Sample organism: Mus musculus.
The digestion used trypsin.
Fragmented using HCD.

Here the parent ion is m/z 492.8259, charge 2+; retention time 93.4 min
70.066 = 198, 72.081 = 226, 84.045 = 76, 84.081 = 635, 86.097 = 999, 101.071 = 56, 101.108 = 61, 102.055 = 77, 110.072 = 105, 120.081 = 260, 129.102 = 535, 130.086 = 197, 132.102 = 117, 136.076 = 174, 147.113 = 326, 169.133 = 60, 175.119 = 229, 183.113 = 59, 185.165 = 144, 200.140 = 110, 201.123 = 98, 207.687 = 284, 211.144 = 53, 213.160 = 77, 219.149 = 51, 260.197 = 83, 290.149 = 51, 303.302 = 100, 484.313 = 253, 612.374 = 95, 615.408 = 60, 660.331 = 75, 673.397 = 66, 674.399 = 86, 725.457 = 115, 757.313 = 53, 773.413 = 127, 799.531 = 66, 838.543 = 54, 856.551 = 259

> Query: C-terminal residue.
K, lysine.

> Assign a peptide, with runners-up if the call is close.
KGALLELLK (secure)

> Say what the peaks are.
* 86.097 = immonium L/I
* 84.081 = immonium K-NH3
* 129.102 = y1-H2O
* 147.113 = y1
* 856.551 = y8
* 484.313 = parent-NH3++
* 130.086 = y1-NH3
* 725.457 = b7
* 612.374 = b6
* 260.197 = y2
* 102.055 = immonium E
* 84.045 = immonium E-H2O
* 799.531 = y7
* 101.108 = a1
* 615.408 = y5
* 838.543 = b8